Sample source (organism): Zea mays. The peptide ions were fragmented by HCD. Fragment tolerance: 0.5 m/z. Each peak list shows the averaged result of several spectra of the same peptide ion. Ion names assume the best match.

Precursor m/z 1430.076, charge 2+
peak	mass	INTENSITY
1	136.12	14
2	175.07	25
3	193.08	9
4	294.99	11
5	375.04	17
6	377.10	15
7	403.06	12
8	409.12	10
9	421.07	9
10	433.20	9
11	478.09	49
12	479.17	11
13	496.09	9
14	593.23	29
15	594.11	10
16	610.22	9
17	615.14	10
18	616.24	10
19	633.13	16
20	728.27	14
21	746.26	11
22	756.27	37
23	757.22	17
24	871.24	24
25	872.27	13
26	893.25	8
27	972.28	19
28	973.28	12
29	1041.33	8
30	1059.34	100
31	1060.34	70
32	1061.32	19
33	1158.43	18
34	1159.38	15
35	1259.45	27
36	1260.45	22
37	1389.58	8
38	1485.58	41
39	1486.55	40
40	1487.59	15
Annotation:
ion	m/z
y1 +R	175.07
y3 +SD	377.10
y4 +T	478.09
y5 +D	593.23
y6 +Y	756.27
y7 +D	871.24
y8 +T	972.28
y9 +S	1059.34
y10 +V	1158.43
y11 +T	1259.45
y13 +PE	1485.58
b4	421.07
b11	1260.45
b4-H2O	403.06
b6-H2O	633.13
b7-H2O	746.26
b8-H2O	893.25
Y immonium	136.12
y4 isotope	479.17
y5 isotope	594.11
y6 isotope	757.22
y7 isotope	872.27
y8 isotope	973.28
y9 isotope	1060.34
y10 isotope	1159.38
y13 isotope	1486.55
Possible identities:
- EAGYETIM[Oxidation]M[Oxidation]N[Deamidated]SNPETVSTDYDTSDR (0.60)
- EAGYETIM[Oxidation]M[Oxidation]NSN[Deamidated]PETVSTDYDTSDR (0.35)
The fragments leave the site open.